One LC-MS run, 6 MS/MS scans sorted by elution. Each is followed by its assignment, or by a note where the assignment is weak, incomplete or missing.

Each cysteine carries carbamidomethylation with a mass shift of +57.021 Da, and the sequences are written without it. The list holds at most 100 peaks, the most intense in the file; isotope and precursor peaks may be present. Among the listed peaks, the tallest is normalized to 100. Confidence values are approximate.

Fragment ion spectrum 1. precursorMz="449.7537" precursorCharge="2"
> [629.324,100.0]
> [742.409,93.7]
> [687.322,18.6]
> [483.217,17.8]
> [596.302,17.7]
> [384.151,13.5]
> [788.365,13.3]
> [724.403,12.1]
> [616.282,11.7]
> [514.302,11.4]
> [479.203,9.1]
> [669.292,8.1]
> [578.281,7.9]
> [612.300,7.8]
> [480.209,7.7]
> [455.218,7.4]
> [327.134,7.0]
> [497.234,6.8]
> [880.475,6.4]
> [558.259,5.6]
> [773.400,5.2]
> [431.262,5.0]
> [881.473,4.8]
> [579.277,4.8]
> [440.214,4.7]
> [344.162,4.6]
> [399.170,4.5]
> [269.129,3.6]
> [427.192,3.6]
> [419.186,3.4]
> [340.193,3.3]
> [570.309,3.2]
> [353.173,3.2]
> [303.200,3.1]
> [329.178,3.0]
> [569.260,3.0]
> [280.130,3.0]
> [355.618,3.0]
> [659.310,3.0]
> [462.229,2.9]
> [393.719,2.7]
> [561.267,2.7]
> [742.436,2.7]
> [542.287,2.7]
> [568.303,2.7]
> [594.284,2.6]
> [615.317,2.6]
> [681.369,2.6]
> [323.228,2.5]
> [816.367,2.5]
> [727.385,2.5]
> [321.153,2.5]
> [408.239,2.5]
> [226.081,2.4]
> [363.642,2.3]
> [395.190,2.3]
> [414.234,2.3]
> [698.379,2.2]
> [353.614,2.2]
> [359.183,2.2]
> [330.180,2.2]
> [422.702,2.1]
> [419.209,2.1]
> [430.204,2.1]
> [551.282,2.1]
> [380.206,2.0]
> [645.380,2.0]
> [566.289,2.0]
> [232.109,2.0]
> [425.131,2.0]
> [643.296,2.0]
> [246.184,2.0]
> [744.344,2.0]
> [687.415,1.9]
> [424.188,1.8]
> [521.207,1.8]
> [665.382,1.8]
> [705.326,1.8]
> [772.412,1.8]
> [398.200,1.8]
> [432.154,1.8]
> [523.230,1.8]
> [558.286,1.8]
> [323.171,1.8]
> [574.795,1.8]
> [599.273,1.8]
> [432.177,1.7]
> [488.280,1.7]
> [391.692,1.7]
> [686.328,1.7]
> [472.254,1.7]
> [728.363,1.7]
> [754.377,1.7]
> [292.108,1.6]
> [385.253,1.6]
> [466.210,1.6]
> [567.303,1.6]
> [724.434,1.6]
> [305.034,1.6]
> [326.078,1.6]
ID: GVLDT[Dehydrated]QGVK 0.85; alternatively anything else 0.15
Monoisotopic mass: 897.4920 Da; Mass error: +1.0 ppm; Share of listed intensity explained: 47%; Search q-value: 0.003; Taxon: Caulobacter vibrioides; Neutral mass: 897.493 Da
Peak labels: y2 = 246.184 | y3 = 303.200 | int(DT[Dehydrated]QG) = 384.151 | y4-NH3 = 414.234 | y4 = 431.262 | int(LDT[Dehydrated]Q) = 440.214 | y5 = 514.302 | b6 = 596.302 | y6-NH3 = 612.300 | y6 = 629.324 | y7-H2O = 724.403 | y7 = 742.409

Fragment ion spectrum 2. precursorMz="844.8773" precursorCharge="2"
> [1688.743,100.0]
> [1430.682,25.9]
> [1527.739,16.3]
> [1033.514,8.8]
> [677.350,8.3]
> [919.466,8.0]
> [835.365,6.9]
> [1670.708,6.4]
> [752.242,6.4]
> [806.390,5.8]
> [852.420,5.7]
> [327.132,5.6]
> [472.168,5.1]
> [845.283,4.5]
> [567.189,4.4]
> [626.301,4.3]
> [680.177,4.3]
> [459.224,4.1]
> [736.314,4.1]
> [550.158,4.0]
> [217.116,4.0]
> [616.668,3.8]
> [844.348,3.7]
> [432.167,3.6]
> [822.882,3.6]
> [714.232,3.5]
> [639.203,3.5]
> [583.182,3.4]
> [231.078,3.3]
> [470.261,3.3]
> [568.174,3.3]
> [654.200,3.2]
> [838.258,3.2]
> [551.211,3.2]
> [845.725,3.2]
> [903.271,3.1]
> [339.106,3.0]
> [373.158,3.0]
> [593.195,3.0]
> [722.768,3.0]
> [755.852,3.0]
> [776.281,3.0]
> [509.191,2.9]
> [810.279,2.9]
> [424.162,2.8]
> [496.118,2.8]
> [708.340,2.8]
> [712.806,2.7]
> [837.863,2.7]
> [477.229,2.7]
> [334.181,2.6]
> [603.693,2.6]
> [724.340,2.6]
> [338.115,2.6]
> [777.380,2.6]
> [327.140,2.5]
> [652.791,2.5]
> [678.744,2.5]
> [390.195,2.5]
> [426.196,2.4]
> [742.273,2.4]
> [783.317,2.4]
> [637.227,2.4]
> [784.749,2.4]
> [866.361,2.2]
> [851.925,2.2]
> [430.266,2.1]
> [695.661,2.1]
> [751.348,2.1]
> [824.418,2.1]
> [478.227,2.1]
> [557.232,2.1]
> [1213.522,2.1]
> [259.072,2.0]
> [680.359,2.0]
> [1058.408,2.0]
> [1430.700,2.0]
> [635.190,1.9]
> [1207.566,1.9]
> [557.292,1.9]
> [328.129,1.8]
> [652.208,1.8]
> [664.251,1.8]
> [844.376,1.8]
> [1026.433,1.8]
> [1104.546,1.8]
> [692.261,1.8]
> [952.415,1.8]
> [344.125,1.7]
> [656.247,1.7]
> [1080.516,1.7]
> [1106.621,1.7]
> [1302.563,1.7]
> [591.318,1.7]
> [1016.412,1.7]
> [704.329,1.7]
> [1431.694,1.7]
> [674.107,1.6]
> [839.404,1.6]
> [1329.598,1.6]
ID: CPPNDANIESLSGGEK picked at isotope +1 0.30; alternatively anything else 0.70
Neutral mass: 1687.740 Da (M+1 peak)
Peak labels: int(PND) = 327.132 | y4 = 390.195 | y5-H2O = 459.224 | y5 = 477.229 | b5-NH3 = 567.189 | b6-H2O = 637.227 | y7 = 677.350 | y15-NH3^2 = 755.852 | y8 = 806.390 | prec-H2O^2 = 835.365 | prec^2 = 844.376 | y9 = 919.466 | y10 = 1033.514 | y11 = 1104.546 | y14 = 1430.682 | y14 13C = 1431.694 | y15 = 1527.739

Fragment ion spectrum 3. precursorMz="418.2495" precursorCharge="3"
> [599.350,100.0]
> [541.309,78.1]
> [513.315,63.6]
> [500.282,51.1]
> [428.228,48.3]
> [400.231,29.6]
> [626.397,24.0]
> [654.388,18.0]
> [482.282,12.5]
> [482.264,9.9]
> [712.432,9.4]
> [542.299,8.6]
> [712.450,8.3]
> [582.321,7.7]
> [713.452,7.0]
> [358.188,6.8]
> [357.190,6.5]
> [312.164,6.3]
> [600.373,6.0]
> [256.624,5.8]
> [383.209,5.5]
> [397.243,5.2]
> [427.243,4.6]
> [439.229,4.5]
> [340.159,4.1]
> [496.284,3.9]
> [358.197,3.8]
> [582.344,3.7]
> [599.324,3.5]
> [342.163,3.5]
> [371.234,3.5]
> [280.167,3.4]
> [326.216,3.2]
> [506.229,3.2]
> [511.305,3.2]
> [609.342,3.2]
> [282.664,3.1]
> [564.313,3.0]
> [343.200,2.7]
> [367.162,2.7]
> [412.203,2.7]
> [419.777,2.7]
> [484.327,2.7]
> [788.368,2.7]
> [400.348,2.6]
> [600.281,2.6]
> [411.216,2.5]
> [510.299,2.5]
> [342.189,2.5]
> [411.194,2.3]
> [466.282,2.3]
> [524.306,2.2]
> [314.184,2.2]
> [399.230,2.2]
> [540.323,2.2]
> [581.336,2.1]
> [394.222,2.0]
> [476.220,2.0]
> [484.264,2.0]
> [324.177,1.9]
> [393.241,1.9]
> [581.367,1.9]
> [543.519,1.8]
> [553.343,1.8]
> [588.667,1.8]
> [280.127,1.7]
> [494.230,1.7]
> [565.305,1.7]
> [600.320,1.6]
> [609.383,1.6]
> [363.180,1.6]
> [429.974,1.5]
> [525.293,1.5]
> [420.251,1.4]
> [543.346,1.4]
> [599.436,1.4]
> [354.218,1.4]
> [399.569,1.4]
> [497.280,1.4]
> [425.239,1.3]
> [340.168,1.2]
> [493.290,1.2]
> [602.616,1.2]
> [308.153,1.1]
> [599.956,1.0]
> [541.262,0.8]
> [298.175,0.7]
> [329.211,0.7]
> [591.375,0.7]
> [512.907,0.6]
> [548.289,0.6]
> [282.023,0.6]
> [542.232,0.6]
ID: RAEALIVET[Dehydrated]LR 0.80; alternatively RAEALIVE[Dehydrated]TLR 0.05; alternatively anything else 0.15
Taxon: Caulobacter vibrioides; Neutral mass: 1251.727 Da
Peak labels, assuming the first: b3-NH3 = 340.159 | y3-NH3 = 354.218 | b3 = 357.190 | y3 = 371.234 | a4 = 400.231 | b4-NH3 = 411.194 | int(IVET[Dehydrated]) = 425.239 | b4 = 428.228 | y4-H2O = 482.264 | y4 = 500.282 | a5 = 513.315 | b5 = 541.309 | y5-H2O = 581.336 | y5-NH3 = 582.321 | y5 = 599.350 | a6 = 626.397 | b6 = 654.388 | y6 = 712.432

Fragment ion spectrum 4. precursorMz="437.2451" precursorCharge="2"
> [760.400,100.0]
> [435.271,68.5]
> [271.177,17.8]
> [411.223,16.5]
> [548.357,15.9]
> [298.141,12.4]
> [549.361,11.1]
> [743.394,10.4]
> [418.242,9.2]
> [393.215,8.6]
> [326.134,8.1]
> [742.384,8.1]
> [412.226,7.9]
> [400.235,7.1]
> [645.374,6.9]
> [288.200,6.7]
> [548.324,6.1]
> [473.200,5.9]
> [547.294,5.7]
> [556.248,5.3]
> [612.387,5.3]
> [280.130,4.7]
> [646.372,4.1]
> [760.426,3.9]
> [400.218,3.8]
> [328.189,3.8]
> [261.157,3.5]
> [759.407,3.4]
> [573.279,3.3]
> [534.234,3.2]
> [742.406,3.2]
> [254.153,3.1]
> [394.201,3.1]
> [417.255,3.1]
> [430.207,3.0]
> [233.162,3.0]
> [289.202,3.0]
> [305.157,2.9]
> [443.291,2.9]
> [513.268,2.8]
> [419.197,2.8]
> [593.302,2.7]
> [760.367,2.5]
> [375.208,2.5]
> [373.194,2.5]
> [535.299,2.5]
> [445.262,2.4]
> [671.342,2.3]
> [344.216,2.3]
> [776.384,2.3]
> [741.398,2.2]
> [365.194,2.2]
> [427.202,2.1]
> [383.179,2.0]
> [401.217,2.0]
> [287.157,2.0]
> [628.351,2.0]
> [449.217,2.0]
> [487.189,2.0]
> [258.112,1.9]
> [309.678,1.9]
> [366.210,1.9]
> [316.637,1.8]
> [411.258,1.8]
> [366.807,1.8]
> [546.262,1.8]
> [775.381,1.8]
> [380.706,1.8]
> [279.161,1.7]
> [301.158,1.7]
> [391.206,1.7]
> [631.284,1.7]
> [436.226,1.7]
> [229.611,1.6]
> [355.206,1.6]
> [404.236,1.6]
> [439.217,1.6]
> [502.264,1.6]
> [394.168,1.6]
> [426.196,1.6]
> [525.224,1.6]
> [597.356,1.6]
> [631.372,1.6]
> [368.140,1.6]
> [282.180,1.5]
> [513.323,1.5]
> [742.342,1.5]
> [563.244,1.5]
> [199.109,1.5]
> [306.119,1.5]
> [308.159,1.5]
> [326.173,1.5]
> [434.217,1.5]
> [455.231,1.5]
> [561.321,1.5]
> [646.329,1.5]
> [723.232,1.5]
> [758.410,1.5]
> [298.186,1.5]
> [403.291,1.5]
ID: IDD[Dehydrated]LFLR 0.85; alternatively anything else 0.15
Monoisotopic mass: 872.4756 Da; Mass error: +0.1 ppm; Share of listed intensity explained: 59%; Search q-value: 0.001; Taxon: Caulobacter vibrioides; Neutral mass: 872.476 Da
Peak labels: y2-NH3 = 271.177 | y2 = 288.200 | y2 13C = 289.202 | a3 = 298.141 | b3 = 326.134 | y6^2 = 380.706 | a4 = 411.223 | a4 13C = 412.226 | y3-NH3 = 418.242 | y3 = 435.271 | b4 = 439.217 | int(DD[Dehydrated]LF) = 473.200 | y4 = 548.357 | y4 13C = 549.361 | y5-NH3 = 628.351 | y5 = 645.374 | y5 13C = 646.372 | y6-H2O = 742.384 | y6 = 760.400

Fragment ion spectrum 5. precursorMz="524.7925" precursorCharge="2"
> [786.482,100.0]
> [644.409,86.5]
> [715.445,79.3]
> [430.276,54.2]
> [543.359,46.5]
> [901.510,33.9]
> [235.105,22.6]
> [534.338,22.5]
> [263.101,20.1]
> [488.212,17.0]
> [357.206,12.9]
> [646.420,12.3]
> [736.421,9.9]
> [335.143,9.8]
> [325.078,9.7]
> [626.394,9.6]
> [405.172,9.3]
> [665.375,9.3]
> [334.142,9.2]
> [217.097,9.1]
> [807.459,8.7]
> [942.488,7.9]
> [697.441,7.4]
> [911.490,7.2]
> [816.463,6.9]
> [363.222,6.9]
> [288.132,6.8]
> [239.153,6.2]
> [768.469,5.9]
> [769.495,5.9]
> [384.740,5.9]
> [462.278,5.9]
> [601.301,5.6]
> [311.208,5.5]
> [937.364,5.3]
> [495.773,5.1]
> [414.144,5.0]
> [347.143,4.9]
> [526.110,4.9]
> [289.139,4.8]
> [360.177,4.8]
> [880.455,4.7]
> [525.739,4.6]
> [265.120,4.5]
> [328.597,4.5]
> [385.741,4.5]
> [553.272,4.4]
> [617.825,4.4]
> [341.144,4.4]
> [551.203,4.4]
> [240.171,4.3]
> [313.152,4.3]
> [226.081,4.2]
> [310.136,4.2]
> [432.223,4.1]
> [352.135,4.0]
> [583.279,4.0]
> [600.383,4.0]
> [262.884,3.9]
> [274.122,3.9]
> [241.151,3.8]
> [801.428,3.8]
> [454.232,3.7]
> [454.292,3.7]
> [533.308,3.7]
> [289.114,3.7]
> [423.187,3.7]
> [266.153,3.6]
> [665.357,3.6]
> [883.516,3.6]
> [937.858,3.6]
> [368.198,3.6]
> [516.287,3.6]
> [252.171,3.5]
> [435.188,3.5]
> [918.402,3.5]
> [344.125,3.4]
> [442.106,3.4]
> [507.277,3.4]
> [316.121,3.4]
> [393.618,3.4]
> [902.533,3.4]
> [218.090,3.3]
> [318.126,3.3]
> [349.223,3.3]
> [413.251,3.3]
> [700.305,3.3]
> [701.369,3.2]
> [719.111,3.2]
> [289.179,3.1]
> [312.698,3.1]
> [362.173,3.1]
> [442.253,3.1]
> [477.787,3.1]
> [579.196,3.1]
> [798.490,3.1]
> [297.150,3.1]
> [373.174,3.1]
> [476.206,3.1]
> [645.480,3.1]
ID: FDAATIAALR 0.99
Monoisotopic mass: 1047.5713 Da; Mass error: -0.8 ppm; Share of listed intensity explained: 56%; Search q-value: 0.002; Taxon: Caulobacter vibrioides; Neutral mass: 1047.570 Da; Cleavage: one end was not made by the enzyme
Peak labels: a2 = 235.105 | b2 = 263.101 | b3 = 334.142 | y7-H2O^2 = 349.223 | y8-H2O^2 = 384.740 | b4 = 405.172 | y4-NH3 = 413.251 | y4 = 430.276 | y9-H2O^2 = 442.253 | b5-H2O = 488.212 | y5 = 543.359 | b6-H2O = 601.301 | y6-H2O = 626.394 | y6 = 644.409 | y7-H2O = 697.441 | y7 = 715.445 | y8-H2O = 768.469 | y8 = 786.482 | y9 = 901.510

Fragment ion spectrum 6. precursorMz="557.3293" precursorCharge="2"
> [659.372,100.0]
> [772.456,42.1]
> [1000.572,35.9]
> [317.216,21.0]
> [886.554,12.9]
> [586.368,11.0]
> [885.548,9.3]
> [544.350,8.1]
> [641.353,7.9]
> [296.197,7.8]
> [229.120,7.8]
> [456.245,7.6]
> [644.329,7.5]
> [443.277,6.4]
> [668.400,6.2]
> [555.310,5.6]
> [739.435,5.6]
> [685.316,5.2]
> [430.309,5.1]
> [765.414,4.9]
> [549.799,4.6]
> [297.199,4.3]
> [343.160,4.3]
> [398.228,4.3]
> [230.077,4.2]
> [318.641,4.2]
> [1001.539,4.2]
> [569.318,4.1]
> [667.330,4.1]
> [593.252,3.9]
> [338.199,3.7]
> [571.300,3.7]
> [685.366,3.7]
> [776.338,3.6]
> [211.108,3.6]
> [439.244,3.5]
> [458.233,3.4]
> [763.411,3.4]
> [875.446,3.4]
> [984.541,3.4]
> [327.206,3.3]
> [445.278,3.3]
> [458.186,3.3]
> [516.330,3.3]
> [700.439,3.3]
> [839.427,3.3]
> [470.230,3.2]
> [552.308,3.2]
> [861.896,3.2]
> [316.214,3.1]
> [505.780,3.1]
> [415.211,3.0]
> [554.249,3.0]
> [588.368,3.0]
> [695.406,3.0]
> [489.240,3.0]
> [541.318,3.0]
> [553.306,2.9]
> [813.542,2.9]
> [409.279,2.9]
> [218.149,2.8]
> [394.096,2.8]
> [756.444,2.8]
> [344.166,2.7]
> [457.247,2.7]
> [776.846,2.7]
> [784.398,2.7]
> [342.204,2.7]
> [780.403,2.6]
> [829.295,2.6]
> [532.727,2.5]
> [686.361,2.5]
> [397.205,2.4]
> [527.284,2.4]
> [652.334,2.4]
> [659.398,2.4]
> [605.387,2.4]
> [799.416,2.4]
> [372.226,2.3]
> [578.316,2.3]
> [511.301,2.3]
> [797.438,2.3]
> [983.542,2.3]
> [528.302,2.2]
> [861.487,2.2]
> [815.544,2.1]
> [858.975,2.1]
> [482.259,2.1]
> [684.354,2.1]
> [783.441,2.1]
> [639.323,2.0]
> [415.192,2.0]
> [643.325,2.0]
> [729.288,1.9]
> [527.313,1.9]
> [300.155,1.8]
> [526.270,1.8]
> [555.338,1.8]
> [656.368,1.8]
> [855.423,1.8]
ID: LDLLN[Deamidated]NLVAK 0.95
Monoisotopic mass: 1112.6441 Da; Mass error: -0.1 ppm; Share of listed intensity explained: 52%; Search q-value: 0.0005; Taxon: Caulobacter vibrioides; Neutral mass: 1112.644 Da
Peak labels: b2-H2O = 211.108 | y2 = 218.149 | b2 = 229.120 | int(N[Deamidated]N) = 230.077 | y3 = 317.216 | int(NLV) = 327.206 | b3 = 342.204 | int(LN[Deamidated]N) = 343.160 | y4 = 430.309 | y8^2 = 443.277 | int(LLN[Deamidated]N) = 456.245 | int(LLN[Deamidated]N) 13C = 457.247 | y5-NH3 = 527.313 | y5 = 544.350 | b5-H2O = 552.308 | a6 = 656.368 | y6 = 659.372 | b6-NH3 = 667.330 | b6 = 684.354 | y7 = 772.456 | b7-NH3 = 780.403 | b7 = 797.438 | y8 = 885.548 | y9-NH3 = 983.542 | y9 = 1000.572

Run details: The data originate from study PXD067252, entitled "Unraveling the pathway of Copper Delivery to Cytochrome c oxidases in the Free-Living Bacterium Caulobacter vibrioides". Sample from Caulobacter vibrioides NA1000. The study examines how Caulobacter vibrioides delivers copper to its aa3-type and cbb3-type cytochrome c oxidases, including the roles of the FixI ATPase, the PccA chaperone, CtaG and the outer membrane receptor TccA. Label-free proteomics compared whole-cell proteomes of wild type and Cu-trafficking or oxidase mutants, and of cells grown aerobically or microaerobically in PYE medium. The sample: strain: NA1000; material: whole cells. Enzyme used for proteolysis: trypsin. The mass spectrometer used for acquisition was timsTOF Pro.